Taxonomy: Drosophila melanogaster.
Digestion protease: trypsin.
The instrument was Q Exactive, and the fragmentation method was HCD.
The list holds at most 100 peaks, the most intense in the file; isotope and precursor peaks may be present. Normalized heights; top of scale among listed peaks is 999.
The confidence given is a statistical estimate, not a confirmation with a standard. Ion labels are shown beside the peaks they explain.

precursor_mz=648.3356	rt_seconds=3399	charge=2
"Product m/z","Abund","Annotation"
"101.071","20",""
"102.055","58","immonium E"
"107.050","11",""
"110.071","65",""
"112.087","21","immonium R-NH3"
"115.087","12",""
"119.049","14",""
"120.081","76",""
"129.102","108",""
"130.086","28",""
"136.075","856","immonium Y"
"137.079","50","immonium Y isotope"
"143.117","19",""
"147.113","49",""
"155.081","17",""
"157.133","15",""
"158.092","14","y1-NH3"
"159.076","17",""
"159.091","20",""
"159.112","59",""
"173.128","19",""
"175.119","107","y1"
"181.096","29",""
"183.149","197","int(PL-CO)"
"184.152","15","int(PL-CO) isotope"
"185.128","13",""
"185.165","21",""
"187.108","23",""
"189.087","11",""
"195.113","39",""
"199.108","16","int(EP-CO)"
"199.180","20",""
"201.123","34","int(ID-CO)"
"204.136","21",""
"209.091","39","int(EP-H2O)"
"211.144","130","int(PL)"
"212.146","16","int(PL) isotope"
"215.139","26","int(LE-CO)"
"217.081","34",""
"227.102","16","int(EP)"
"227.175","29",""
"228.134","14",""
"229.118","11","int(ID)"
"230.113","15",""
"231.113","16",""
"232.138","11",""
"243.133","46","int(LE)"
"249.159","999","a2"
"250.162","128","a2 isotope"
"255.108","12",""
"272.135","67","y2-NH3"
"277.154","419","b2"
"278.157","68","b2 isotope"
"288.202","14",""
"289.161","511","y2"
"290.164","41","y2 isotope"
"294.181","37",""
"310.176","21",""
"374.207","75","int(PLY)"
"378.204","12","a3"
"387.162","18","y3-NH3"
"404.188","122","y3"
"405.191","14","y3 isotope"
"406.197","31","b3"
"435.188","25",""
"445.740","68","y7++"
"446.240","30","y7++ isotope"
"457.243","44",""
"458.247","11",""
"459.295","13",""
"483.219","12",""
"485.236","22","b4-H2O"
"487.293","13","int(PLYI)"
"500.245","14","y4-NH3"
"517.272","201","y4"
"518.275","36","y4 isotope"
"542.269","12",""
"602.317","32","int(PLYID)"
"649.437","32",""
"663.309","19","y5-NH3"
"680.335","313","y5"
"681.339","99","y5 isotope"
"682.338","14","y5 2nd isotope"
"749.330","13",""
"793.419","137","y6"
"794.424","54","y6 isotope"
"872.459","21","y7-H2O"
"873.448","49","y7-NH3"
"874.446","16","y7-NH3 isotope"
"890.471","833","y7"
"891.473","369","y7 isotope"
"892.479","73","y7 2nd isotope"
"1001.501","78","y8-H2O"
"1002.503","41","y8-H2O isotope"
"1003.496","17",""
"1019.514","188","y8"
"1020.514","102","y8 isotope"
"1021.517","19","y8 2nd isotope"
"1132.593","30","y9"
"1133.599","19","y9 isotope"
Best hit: YLEPLYIDNR
Chance of being right: 99%
Elemental formula: C60H90N14O18 | Mass error: +0.7 ppm | Share of listed intensity explained: 86% | Bond coverage: 9 of 9 | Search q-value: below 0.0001 | Protein match: Pre-mRNA-splicing factor 38 (Prp38, Q7JVL3) | Organism: Drosophila melanogaster | Order taken from the database: none